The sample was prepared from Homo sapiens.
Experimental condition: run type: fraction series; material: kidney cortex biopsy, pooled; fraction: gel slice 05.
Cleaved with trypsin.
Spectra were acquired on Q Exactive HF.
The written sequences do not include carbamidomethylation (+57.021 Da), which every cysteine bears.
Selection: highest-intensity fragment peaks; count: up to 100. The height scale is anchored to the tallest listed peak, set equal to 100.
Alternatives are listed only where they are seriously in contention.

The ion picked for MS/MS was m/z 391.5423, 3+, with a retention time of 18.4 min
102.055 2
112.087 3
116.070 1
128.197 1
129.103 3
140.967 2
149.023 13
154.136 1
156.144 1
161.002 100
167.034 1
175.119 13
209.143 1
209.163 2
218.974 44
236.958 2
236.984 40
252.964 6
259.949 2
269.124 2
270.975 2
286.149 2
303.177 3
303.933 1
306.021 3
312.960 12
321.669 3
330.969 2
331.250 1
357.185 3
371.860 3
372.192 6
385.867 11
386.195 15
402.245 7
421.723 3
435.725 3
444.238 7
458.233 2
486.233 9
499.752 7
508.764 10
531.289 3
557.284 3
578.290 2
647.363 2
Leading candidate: REAEREVQR
Confidence in the match: 0.99
Theoretical neutral mass: 1171.6058 Da
Share of listed intensity explained: 29%
Cleavages seen: 8 of 8
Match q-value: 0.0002
From protein: Periplakin (PPL, O60437)
Precursor neutral mass: 1171.605 Da
Order not shown by the fragments: none
Annotation:
175.119  y1
303.177  y2
402.245  y3
531.289  y4
444.238  y7²⁺
508.764  y8²⁺
286.149  b2
357.185  b3
486.233  b4
321.669  b5²⁺
386.195  b6²⁺
435.725  b7²⁺
499.752  b8²⁺
269.124  b2-NH3
458.233  a4
385.867  precursor-NH3³⁺
102.055  immonium E
112.087  immonium R-NH3